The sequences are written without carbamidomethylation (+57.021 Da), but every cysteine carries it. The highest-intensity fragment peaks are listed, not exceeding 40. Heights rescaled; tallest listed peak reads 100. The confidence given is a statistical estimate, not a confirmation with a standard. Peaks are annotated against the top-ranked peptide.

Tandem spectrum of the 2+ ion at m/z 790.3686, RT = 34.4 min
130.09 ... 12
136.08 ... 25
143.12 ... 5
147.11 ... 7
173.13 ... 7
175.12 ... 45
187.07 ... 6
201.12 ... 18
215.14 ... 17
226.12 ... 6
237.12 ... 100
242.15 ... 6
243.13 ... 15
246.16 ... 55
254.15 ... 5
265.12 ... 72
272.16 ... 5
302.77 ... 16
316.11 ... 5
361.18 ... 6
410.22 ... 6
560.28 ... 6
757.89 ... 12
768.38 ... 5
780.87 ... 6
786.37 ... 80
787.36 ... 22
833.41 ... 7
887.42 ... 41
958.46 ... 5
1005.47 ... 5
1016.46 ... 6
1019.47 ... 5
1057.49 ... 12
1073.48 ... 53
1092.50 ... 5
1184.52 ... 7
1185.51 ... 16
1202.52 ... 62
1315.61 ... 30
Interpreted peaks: 175.12 [y1] | 246.16 [y2] | 361.18 [y3] | 560.28 [y5] | 786.37 [y7] | 887.42 [y8] | 1016.46 [y9] | 1073.48 [y10] | 1202.52 [y11] | 1315.61 [y12] | 265.12 [b2] | 1184.52 [y11-H2O] | 1185.51 [y11-NH3] | 237.12 [a2] | 187.07 [internal Q(deam)G] | 215.14 [internal IQ(deam)-CO] | 243.13 [internal IQ(deam)] | 316.11 [internal Q(deam)GE] | 136.08 [immonium Y]
Sequence: TYIQ(deam)GETPEQAN(deam)AR, 0.98
Modifications: deamidation on Q4 and deamidation on N12 | Elemental formula: C66H102N18O27 | Theoretical neutral mass: 1578.7162 Da | Explained intensity: 78%

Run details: Digestion protease: trypsin. Data were collected on Q Exactive.